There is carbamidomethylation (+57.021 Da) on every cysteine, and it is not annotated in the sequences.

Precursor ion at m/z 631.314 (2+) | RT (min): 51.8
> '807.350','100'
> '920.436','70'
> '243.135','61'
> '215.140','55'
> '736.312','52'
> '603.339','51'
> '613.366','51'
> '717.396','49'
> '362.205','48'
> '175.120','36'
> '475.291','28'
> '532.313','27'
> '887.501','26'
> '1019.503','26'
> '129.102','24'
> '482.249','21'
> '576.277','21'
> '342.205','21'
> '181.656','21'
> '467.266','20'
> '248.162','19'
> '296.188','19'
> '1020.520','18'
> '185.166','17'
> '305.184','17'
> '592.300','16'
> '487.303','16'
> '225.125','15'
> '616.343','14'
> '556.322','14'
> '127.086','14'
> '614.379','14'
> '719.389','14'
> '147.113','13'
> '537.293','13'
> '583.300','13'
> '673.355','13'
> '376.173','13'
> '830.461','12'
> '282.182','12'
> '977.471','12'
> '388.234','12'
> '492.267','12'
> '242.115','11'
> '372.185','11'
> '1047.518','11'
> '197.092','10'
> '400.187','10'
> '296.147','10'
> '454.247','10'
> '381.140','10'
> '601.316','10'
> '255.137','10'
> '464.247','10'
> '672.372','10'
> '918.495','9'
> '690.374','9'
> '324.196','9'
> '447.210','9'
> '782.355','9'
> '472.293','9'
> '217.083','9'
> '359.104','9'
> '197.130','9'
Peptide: ELVIACSQADR, very high
Theoretical neutral mass: 1260.6132 Da
Cleavages seen: 6 of 10
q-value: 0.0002
From protein: HTH-type transcriptional regulator RipA (Rv3833, P96245)
Position in protein: 103-113
Precursor neutral mass: 1260.613 Da
Residues the ladder does not order: E1-L2, S7-D10
What each peak is: 175.12 y1 +R, 576.28 y5, 736.31 y6 +C, 807.35 y7 +A, 920.44 y8 +I, 1019.50 y9 +V, 243.14 b2 +EL, 342.21 b3 +V, 225.13 b2-H2O, 324.20 b3-H2O, 215.14 a2

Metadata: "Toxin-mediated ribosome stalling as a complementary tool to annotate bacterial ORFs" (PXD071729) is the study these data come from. The sample analysed here came from Mycobacterium tuberculosis H37Rv. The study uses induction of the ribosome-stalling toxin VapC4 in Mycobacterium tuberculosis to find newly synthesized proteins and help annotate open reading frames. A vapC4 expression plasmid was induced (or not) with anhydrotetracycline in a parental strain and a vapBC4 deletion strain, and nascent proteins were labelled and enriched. Protein digestion was performed with trypsin. Measured on Orbitrap Eclipse.